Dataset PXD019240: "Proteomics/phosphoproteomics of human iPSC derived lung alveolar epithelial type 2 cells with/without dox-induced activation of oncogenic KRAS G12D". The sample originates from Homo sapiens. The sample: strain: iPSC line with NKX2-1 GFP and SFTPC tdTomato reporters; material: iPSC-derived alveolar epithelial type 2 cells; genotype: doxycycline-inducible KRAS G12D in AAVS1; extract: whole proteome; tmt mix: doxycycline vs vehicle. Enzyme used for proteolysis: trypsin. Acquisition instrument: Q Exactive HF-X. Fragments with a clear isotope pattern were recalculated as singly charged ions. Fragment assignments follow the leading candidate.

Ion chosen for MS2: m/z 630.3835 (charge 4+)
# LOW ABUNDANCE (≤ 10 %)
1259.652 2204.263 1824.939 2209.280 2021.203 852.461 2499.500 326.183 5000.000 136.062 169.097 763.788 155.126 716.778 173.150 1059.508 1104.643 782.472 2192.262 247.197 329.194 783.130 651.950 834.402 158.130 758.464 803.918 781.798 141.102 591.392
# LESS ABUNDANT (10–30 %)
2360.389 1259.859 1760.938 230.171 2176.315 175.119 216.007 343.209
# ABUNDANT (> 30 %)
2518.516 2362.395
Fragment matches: y1 175.119; y3 343.209; y8 834.402; y10 1059.508; b8³⁺ 591.392; b12 2176.315; b13³⁺ 758.464; y3-NH3 326.183; prec 2518.516; intact tag 230.171
Candidates, best first:
#1 (+229.16)-K(+229.16)SAK(+229.16)K(+229.16)PQSSSTEPAR (strong, 90%)
Formula: C98[13C]16H196N26[15N]4O32; Theoretical neutral mass: 2517.5050 Da; Matched intensity: 44%; Protein match: Hepatoma-derived growth factor-related protein 2 (HDGFL2, Q7Z4V5); Position in protein: 411-425; Organism: Homo sapiens; Stretches of unproven order: K1-K5, P6-Q7, S9-E12